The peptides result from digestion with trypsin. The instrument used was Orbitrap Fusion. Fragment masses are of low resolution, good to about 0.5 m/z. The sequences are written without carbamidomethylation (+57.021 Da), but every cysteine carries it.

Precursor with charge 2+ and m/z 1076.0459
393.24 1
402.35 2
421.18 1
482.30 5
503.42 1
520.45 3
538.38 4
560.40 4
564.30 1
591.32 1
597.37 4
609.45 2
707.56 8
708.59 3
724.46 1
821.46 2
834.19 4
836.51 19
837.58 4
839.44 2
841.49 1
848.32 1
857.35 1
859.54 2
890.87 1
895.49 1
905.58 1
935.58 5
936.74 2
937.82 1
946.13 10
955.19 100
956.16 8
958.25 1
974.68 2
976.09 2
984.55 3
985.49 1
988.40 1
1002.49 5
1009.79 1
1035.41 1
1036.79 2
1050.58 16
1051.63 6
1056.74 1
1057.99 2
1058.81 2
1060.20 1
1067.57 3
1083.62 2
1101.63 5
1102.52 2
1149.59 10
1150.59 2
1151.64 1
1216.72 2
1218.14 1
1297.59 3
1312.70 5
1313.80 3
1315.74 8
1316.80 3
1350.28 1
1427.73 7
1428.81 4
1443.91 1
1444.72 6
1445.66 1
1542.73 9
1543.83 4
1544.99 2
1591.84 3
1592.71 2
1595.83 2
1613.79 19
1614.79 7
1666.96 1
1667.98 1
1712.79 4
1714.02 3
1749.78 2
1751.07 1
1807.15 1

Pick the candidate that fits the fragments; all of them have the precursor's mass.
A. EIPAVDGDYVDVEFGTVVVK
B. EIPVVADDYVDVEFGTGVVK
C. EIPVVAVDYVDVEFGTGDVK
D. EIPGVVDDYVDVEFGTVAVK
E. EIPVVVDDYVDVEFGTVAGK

Candidate B, EIPVVADDYVDVEFGTGVVK. The counts of b and y ions that match are 3 for A, 27 for B, 10 for C, 2 for D and 5 for E.

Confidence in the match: 0.99
Assignments: 402.35 y4+ | 560.40 y6+ | 707.56 y7+ | 836.51 y8+ | 935.58 y9+ | 1050.58 y10+ | 1149.59 y11+ | 1312.70 y12+ | 1427.73 y13+ | 1542.73 y14+ | 1613.79 y15+ | 1712.79 y16+ | 955.19 y18++ | 538.38 b5+ | 839.44 b8+ | 1002.49 b9+ | 1101.63 b10+ | 1216.72 b11+ | 1315.74 b12+ | 1444.72 b13+ | 1591.84 b14+ | 1749.78 b16+ | 946.13 y18-H2O++ | 520.45 b5-H2O+ | 984.55 b9-H2O+ | 1083.62 b10-H2O+ | 1297.59 b12-H2O+ | 708.59 y7+ isotope | 837.58 y8+ isotope | 936.74 y9+ isotope | 985.49 b9-H2O+ isotope | 1051.63 y10+ isotope | 1102.52 b10+ isotope | 1150.59 y11+ isotope | 1313.80 y12+ isotope | 1316.80 b12+ isotope | 1428.81 y13+ isotope | 1445.66 b13+ isotope | 1543.83 y14+ isotope | 1592.71 b14+ isotope | 1614.79 y15+ isotope